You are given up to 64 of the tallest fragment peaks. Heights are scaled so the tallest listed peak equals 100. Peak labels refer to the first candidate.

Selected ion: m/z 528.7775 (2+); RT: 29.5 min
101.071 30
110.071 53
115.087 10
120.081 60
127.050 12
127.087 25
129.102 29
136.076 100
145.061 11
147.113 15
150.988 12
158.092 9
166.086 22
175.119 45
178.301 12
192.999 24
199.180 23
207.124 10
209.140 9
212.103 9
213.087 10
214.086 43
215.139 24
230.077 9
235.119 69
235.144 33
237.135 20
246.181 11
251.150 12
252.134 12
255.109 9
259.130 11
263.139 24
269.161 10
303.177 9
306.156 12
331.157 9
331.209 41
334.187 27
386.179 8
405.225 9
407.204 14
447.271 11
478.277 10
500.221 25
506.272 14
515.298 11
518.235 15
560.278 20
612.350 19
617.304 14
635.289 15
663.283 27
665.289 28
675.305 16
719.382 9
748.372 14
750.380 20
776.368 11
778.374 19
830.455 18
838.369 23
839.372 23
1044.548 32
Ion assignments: y1 166.086; y4 515.298; y5 612.350; b2 145.061; b2-H2O 127.050; b3-H2O 255.109; b7-H2O^2 331.157; Imm-Q 101.071; Imm-H 110.071; Imm-F 120.081
Peptide call: GSQTAPHVLF
Confidence: 85%
Other candidates: something unlisted (confidence 15%)
Molecular formula: C48H73N13O14 | Monoisotopic mass: 1055.5400 Da | Mass error: +0.4 ppm | Intensity explained: 18% | Bond coverage: 4 of 9 | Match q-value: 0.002 | Source protein: Arp2/3 complex 34 kDa subunit (O3P69_000366, A0AAW0UVU9) | Species: Scylla paramamosain | Observed mass: 1055.540 Da | Termini: one end was not made by the enzyme | Stretches of unproven order: G1-S2, Q3-A5, H7-L9

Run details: Material from Scylla paramamosain was analysed. Digestion protease: trypsin. How were the spectra acquired? On Orbitrap Fusion Lumos, using HCD.